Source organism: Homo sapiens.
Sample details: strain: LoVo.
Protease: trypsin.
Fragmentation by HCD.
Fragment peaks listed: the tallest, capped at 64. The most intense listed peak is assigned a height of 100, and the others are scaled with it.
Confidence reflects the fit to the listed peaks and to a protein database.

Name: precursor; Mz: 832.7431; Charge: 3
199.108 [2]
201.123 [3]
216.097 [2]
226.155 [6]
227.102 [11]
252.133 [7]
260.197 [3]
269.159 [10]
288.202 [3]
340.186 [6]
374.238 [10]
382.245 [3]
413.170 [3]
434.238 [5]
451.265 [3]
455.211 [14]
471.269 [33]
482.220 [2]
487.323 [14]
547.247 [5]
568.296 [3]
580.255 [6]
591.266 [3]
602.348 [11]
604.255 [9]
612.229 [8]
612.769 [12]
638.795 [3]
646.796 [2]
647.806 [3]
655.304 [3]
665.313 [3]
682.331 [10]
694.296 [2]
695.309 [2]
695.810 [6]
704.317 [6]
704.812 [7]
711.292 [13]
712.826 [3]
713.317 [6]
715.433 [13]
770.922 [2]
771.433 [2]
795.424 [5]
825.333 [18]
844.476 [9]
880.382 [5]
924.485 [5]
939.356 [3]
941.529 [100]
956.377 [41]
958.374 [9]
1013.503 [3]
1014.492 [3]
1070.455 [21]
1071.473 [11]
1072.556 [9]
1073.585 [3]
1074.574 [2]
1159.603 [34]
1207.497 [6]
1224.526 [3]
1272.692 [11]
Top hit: MPDMHVNMPK(carb)ISMPEIDLNLK
Match probability: 99%
Also possible: none
Mods: carbamylation on K10
Precursor error: +1.2 ppm
Protein match: Neuroblast differentiation-associated protein AHNAK (AHNAK, Q09666)
Residues: 3283-3303
Observed mass: 2495.207 Da
Peak annotations: 260.197 -> y(2), 374.238 -> y(3), 487.323 -> y(4), 602.348 -> y(5), 715.433 -> y(6), 844.476 -> y(7), 941.529 -> y(8), 471.269 -> y(8)^2, 1072.556 -> y(9), 1159.603 -> y(10), 1272.692 -> y(11), 770.922 -> y(13)^2, 612.229 -> b(5), 711.292 -> b(6), 825.333 -> b(7), 413.170 -> b(7)^2, 956.377 -> b(8), 1224.526 -> b(10), 612.769 -> b(10)^2, 712.826 -> b(12)^2, 939.356 -> b(8)-NH3, 1207.497 -> b(10)-NH3, 604.255 -> b(10)-NH3^2, 704.317 -> b(12)-NH3^2, 199.108 -> int(PE-CO), 201.123 -> int(IS), 227.102 -> int(PE), 269.159 -> int(PK(carb)), 340.186 -> int(PEI), 382.245 -> int(PK(carb)I), 455.211 -> int(PEID), 482.220 -> int(MHVN), 568.296 -> int(PEIDL), 580.255 -> int(PDMHV), 694.296 -> int(PDMHVN), 704.812 -> b(12)-NH3^2 M+1